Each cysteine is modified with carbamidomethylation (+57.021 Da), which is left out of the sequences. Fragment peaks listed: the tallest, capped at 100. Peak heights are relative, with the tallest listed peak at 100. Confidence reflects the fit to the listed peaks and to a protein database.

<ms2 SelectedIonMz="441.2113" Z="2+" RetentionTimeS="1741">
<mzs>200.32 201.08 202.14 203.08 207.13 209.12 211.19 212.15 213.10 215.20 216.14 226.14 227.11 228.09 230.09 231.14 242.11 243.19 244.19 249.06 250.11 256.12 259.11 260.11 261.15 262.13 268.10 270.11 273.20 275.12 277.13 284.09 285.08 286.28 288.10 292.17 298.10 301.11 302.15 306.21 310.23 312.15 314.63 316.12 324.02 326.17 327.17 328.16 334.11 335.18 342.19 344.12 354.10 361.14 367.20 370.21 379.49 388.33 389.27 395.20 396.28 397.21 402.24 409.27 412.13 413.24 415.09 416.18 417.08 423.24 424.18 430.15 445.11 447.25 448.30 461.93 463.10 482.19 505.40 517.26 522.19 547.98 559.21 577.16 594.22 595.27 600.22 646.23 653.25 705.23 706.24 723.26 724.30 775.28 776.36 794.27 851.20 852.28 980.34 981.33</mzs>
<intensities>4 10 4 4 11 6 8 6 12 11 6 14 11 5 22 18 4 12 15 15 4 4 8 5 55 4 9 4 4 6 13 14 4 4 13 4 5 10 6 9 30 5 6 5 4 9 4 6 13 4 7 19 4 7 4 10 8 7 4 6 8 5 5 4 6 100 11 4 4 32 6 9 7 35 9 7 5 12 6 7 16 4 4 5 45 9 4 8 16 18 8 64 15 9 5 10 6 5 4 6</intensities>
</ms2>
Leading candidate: SAEFWNK (confident, 99%)
Modifications: none | Elemental formula: C41H56N10O12 | Calculated mass: 880.4079 Da | Explained intensity: 26% | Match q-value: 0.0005 | Species: Bacillus subtilis | Observed mass: 880.408 Da
Peak assignments: 261.15: y2, 447.25: y3, 594.22: y4, 723.26: y5, 794.27: y6, 288.10: b3, 243.19: y2-18, 430.15: y3-17, 270.11: b3-18, 417.08: b4-18, 448.30: y3 isotope, 595.27: y4 isotope, 724.30: y5 isotope

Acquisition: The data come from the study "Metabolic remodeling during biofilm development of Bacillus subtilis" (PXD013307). This one is from Bacillus subtilis subsp. subtilis NCIB 3610 = ATCC 6051 = DSM 10. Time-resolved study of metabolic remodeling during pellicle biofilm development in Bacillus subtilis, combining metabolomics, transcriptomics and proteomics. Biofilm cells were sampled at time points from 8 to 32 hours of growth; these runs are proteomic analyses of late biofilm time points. The sample: strain: NCIB 3610; material: pellicle biofilm cells; time: 28 h. Digestion protease: trypsin. Fragment ions were generated by HCD. Fragment tolerance: 0.5 m/z.